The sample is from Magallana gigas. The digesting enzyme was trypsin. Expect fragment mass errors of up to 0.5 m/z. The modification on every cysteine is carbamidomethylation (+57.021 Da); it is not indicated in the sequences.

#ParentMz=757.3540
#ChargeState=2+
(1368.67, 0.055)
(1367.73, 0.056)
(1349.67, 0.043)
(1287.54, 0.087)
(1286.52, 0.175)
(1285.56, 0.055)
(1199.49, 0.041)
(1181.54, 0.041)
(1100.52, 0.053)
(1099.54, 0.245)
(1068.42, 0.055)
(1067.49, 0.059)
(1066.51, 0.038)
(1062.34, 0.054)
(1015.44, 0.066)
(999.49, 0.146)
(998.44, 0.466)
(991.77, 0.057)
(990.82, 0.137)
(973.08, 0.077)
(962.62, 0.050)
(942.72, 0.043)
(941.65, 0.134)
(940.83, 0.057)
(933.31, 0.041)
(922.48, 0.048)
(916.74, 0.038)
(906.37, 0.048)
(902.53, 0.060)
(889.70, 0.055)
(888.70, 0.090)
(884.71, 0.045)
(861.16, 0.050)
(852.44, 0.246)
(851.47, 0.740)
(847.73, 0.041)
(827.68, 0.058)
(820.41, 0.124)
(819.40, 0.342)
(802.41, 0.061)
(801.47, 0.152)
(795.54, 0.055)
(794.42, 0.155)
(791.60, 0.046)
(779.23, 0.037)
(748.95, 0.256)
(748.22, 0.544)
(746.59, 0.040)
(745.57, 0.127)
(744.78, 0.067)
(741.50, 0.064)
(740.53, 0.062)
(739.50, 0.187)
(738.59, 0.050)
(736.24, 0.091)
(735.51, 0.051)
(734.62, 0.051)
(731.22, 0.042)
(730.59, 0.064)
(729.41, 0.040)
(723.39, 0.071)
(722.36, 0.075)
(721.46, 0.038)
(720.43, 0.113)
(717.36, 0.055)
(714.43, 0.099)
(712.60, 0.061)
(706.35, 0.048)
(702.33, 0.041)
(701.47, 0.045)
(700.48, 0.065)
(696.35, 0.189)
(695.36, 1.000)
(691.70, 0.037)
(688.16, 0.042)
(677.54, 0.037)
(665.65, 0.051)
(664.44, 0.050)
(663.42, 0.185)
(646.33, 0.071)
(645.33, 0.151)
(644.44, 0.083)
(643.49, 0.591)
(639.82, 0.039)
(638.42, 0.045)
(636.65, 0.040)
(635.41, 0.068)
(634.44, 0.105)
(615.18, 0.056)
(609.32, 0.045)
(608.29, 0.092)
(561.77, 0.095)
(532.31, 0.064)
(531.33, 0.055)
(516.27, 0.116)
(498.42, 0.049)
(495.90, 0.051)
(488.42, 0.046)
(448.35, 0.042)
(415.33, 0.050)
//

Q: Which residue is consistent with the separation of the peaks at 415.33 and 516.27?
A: The residue matching the gap of 100.94 is threonine (T), residue mass 101.05.

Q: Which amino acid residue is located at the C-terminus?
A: Lysine, i.e. K.

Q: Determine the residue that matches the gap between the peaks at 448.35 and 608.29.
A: Delta = 159.94; match: cysteine (C) with carbamidomethylation (residue mass 160.03).

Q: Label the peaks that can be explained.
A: y4 = 448.35 | y5 = 608.29 | y6 = 695.36 | y7 = 794.42 | y8 = 851.47 | y9 = 998.44 | y10 = 1099.54 | y11 = 1285.56 | y11(2+) = 643.49 | b3 = 415.33 | b4 = 516.27 | b5 = 663.42 | b6 = 720.43 | b7 = 819.40 | b9 = 1066.51 | b10 = 1181.54 | b12 = 1367.73 | y11-H2O(2+) = 634.44 | b5-H2O = 645.33 | b7-H2O = 801.47 | b12-H2O = 1349.67 | precursor-H2O(2+) = 748.22 | y5 isotope = 609.32 | b5-H2O isotope = 646.33 | b5 isotope = 664.44 | y6 isotope = 696.35 | b6 isotope = 721.46 | y7 isotope = 795.54 | b7-H2O isotope = 802.41 | b7 isotope = 820.41 | y8 isotope = 852.44 | y9 isotope = 999.49 | y10 isotope = 1100.52 | b12 isotope = 1368.67

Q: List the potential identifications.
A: IDWTFGVSCDSVK - very strong